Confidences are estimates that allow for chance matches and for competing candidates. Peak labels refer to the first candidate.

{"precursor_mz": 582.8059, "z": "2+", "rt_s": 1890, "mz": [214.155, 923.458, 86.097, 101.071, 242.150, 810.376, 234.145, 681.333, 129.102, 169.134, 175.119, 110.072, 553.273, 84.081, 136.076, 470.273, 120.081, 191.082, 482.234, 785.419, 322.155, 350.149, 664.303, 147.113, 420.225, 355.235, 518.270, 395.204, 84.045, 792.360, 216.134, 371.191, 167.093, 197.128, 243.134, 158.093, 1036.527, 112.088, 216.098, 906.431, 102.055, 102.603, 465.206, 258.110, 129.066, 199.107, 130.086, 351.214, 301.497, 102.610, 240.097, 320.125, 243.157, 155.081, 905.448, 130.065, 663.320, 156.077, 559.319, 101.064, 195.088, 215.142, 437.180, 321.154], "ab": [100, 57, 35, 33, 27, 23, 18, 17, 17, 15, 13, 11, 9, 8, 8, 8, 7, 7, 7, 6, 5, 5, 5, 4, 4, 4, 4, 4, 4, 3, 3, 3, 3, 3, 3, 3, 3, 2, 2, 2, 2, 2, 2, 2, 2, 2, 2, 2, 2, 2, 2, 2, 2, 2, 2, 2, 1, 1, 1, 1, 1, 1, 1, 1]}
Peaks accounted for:
y1 +R: 175.12
y3 +GY: 395.20
y4 +S: 482.23
y5 +A: 553.27
y6 +Q: 681.33
y7 +E: 810.38
y8 +L: 923.46
b1 +[Carbamidomethyl]-A: 129.07
b2 +I: 242.15
b3 +L: 355.24
y1-NH3: 158.09
y2-NH3: 321.15
y4-NH3: 465.21
y6-H2O: 663.32
y6-NH3: 664.30
y7-H2O: 792.36
y8-H2O: 905.45
y8-NH3: 906.43
a1: 101.07
a2: 214.16
int. ASG: 216.10
int. EQ-H2O: 240.10
int. LE: 243.13
int. EQ: 258.11
int. LEQ: 371.19
imm. E-H2O: 84.05
imm. L/I: 86.10
imm. E: 102.06
imm. R-NH3: 112.09
imm. Y: 136.08
Proposed peptide: [Carbamidomethyl]-AILEQASGYR (confidence 0.85)
Mods: carbamidomethylation on the N-terminus; Molecular formula: C50H81N15O17; Theoretical neutral mass: 1163.5935 Da; Error: +3.2 ppm; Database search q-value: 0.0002; From protein: Large ribosomal subunit protein bL20 (rplT, A0ABY6I2H7); Order taken from the database: G8-Y9

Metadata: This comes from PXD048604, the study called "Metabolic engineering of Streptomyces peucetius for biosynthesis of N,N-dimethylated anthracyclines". Species: Streptomyces peucetius subsp. caesius. For digestion, trypsin was used. Spectra from Q Exactive HF, fragmentation method HCD.